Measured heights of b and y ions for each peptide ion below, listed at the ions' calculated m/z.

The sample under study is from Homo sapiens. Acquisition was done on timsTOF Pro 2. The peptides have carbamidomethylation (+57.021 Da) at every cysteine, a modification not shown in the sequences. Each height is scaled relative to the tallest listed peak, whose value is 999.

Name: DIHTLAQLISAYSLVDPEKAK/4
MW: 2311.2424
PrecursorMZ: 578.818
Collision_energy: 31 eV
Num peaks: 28
229.12 319 b2
286.67 554 y5++
326.18 403 b6++
366.18 445 b3
390.21 610 b7++
446.75 614 b8++
467.22 46 b4
493.78 330 y9++
503.29 403 b9++
546.81 480 b10++
572.34 999 y5
575.31 606 y10++
580.31 193 b5
610.83 301 y11++
651.35 270 b6
654.35 617 y12++
687.37 263 y6
710.89 484 y13++
767.43 200 y14++
779.40 456 b7
786.44 252 y7
831.46 305 y15++
892.49 343 b8
899.52 312 y8
986.55 273 y9
1005.57 309 b9
1149.61 245 y10
1220.65 182 y11

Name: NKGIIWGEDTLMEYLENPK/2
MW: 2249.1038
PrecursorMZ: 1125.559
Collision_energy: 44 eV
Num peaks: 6
413.25 841 b4
526.33 999 b5
712.41 831 b6
898.48 652 b8
1227.64 494 b11
1538.70 683 y13

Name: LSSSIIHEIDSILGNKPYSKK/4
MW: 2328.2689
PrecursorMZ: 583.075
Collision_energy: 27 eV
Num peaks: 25
288.16 277 b3
488.27 316 b5
490.77 285 b9++
517.80 658 y9++
548.29 562 b10++
574.35 307 y10++
601.36 285 b6
617.86 346 y11++
622.36 272 y5
675.37 999 y12++
731.92 380 y13++
733.40 515 b14++
796.44 415 y14++
864.49 285 y7
864.97 281 y15++
867.46 138 b8
921.51 415 y16++
921.52 156 y8
980.54 225 b9
1021.57 212 y18++
1034.60 225 y9
1095.57 121 b10
1108.60 333 y20++
1182.60 173 b11
1295.68 212 b12

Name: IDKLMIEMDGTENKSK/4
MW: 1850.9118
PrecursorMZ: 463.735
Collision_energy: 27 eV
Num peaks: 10
229.12 672 b2
382.20 999 y7++
476.28 497 y4
505.23 715 y9++
601.34 339 b5
605.33 420 y5
626.30 524 y11++
763.39 284 y7
878.42 246 y8
1009.46 349 y9

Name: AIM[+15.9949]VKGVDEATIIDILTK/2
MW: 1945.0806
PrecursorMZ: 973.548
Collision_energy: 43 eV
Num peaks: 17
332.16 716 b3
361.24 799 y3
431.23 458 b4
474.33 999 y4
559.33 508 b5
589.36 466 y5
616.35 558 b6
702.44 674 y6
715.42 691 b7
830.44 475 b8
959.49 441 b9
1030.52 266 b10
1116.65 666 y10
1131.57 807 b11
1231.68 458 y11
1244.66 682 b12
1387.77 391 y13

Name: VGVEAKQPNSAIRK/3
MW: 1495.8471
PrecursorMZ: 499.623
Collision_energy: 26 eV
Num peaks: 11
393.24 446 y7++
487.34 220 y4
556.83 295 y10++
574.37 216 y5
621.35 800 y11++
670.89 529 y12++
688.41 264 y6
699.40 999 y13++
712.40 371 b7
785.46 330 y7
913.52 31 y8

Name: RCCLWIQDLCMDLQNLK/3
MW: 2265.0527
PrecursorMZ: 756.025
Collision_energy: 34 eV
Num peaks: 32
374.24 171 y3
388.67 717 b5++
431.23 220 y7++
445.21 354 b6++
477.17 305 b3
502.30 200 y4
509.24 60 b7++
511.24 314 y8++
566.75 471 b8++
567.79 414 y9++
590.25 605 b4
615.38 137 y5
623.30 605 b9++
625.30 362 y10++
689.33 522 y11++
703.31 260 b10++
730.41 300 y6
745.87 291 y12++
768.83 288 b11++
776.33 225 b5
861.45 394 y7
882.89 166 b13++
889.42 999 b6
1017.48 268 b7
1021.48 391 y8
1060.48 280 b16++
1132.50 303 b8
1134.56 234 y9
1245.59 248 b9
1249.59 223 y10
1377.65 183 y11
1490.73 54 y12

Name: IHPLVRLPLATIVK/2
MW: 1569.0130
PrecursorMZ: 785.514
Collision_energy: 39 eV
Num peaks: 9
246.18 999 y2
251.15 949 b2
359.27 674 y3
716.46 183 b6
741.49 807 y7
1110.71 83 b10
1211.76 500 b11
1319.88 849 y12
1324.85 524 b12

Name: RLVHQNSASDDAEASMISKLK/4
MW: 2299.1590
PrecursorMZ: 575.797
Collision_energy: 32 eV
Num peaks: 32
369.26 176 b3
374.71 295 b6++
388.29 224 y3
403.74 194 y7++
418.23 295 b7++
439.26 270 y8++
453.75 252 b8++
475.32 430 y4
497.26 337 b9++
503.78 349 y9++
506.32 680 b4
554.78 266 b10++
588.41 537 y5
612.29 999 b11++
634.38 131 b5
647.81 619 b12++
712.33 315 b13++
719.45 280 y6
733.36 182 y14++
747.85 303 b14++
748.42 155 b6
791.37 335 b15++
806.48 317 y7
833.90 186 y16++
877.52 301 y8
906.49 153 b8
956.94 141 b18++
1006.56 169 y9
1077.60 143 y10
1108.55 97 b10
1223.58 99 b11
1294.61 123 b12

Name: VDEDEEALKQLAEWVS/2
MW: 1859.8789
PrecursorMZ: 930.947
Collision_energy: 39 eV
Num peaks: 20
391.20 999 y3
459.17 572 b4
520.24 829 y4
588.21 75 b5
591.28 861 y5
704.36 415 y6
717.26 584 b6
788.29 352 b7
832.42 333 y7
901.38 126 b8
960.51 207 y8
1029.47 691 b9
1073.60 308 y9
1144.64 119 y10
1157.53 509 b10
1270.62 440 b11
1273.68 502 y11
1341.65 295 b12
1470.70 572 b13
1517.75 276 y13

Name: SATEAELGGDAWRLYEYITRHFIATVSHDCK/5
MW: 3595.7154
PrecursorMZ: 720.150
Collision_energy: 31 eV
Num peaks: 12
307.14 739 y2
323.63 978 y5++
373.17 577 y6++
422.17 457 y3
559.23 999 y4
589.25 528 b6
657.82 732 y11++
702.33 739 b7
745.33 506 y6
846.38 443 y7
917.41 408 y8
1070.52 485 y17++